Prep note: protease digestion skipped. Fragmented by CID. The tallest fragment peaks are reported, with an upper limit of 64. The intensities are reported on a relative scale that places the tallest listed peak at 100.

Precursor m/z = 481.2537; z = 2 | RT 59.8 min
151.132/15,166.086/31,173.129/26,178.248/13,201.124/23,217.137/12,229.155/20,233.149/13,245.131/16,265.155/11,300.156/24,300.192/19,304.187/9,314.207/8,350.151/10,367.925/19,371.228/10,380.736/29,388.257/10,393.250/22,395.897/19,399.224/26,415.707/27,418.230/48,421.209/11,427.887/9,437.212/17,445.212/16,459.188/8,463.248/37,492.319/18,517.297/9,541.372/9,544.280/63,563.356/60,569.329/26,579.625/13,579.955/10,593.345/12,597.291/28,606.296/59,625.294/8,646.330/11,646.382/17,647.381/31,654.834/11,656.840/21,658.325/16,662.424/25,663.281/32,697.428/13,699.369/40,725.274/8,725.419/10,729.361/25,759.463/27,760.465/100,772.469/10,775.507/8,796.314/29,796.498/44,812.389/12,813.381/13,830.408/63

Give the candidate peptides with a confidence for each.
- MLAEVNATI, near certain, 99%

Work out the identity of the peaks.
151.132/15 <unassigned>,166.086/31 <unassigned>,173.129/26 <unassigned>,178.248/13 <unassigned>,201.124/23 <unassigned>,217.137/12 <a2>,229.155/20 <unassigned>,233.149/13 <y2>,245.131/16 <b2>,265.155/11 <unassigned>,300.156/24 <internal AEV>,300.192/19 <unassigned>,304.187/9 <y3>,314.207/8 <unassigned>,350.151/10 <unassigned>,367.925/19 <unassigned>,371.228/10 <unassigned>,380.736/29 <unassigned>,388.257/10 <unassigned>,393.250/22 <unassigned>,395.897/19 <unassigned>,399.224/26 <unassigned>,415.707/27 <unassigned>,418.230/48 <y4>,421.209/11 <unassigned>,427.887/9 <unassigned>,437.212/17 <unassigned>,445.212/16 <b4>,459.188/8 <unassigned>,463.248/37 <unassigned>,492.319/18 <unassigned>,517.297/9 <y5>,541.372/9 <unassigned>,544.280/63 <b5>,563.356/60 <unassigned>,569.329/26 <unassigned>,579.625/13 <unassigned>,579.955/10 <unassigned>,593.345/12 <unassigned>,597.291/28 <unassigned>,606.296/59 <unassigned>,625.294/8 <unassigned>,646.330/11 <unassigned>,646.382/17 <unassigned>,647.381/31 <unassigned>,654.834/11 <unassigned>,656.840/21 <unassigned>,658.325/16 <b6>,662.424/25 <unassigned>,663.281/32 <unassigned>,697.428/13 <unassigned>,699.369/40 <y7-H2O>,725.274/8 <unassigned>,725.419/10 <unassigned>,729.361/25 <b7>,759.463/27 <unassigned>,760.465/100 <unassigned>,772.469/10 <unassigned>,775.507/8 <unassigned>,796.314/29 <unassigned>,796.498/44 <unassigned>,812.389/12 <unassigned>,813.381/13 <b8-NH3>,830.408/63 <b8>